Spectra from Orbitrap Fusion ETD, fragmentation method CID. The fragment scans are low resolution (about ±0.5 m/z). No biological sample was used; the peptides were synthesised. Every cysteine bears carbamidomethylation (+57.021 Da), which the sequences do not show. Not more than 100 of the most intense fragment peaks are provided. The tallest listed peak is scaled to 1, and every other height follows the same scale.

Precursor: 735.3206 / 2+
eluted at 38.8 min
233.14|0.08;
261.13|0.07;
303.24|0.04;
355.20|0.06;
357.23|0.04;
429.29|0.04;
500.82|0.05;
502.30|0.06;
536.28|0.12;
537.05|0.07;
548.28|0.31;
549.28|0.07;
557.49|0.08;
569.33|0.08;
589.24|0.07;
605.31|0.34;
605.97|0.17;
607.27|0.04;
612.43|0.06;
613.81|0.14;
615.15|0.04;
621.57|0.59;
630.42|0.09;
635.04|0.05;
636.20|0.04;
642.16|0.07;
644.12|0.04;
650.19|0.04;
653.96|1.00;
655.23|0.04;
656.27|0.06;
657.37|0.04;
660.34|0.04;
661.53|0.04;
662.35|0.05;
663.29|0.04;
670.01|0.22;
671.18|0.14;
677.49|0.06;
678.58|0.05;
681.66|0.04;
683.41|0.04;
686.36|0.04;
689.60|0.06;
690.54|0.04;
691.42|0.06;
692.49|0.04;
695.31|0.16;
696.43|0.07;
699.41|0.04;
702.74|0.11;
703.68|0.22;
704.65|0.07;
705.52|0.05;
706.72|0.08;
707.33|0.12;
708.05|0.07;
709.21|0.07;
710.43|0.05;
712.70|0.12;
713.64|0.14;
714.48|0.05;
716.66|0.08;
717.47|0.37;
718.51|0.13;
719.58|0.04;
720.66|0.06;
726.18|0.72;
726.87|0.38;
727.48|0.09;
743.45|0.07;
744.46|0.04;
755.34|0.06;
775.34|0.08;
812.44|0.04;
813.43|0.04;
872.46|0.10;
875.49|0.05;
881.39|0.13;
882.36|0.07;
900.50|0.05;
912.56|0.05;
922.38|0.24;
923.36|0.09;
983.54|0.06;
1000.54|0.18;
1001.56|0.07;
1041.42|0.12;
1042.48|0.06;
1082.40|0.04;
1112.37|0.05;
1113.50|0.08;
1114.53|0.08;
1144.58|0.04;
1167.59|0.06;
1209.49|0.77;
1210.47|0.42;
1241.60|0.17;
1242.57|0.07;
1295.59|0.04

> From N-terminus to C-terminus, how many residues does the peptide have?
Residues: 12.

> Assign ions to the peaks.
233.14: a2, 261.13: b2, 429.29: b4, 548.28: y5, 549.28: y5 isotope, 589.24: b5, 605.31: y10++, 653.96: y11++, 695.31: y6, 696.43: y6 isotope, 726.18: prec-H2O++, 775.34: b6, 881.39: y7, 882.36: y7 isotope, 922.38: b7, 923.36: b7 isotope, 1041.42: y8, 1042.48: y8 isotope, 1112.37: y9, 1209.49: y10, 1210.47: y10 isotope

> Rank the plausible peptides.
YPPACWFPSCGK (0.99)

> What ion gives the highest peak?
m/z 653.96 is assigned as y11++, that is, the last 11 residues (PPACWFPSCGK), charge 2+.

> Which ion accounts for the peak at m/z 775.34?
The peak at m/z 775.34 is b6: the first 6 residues (YPPACW), charge 1+.

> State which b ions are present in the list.
b2, b4, b5, b6 and b7.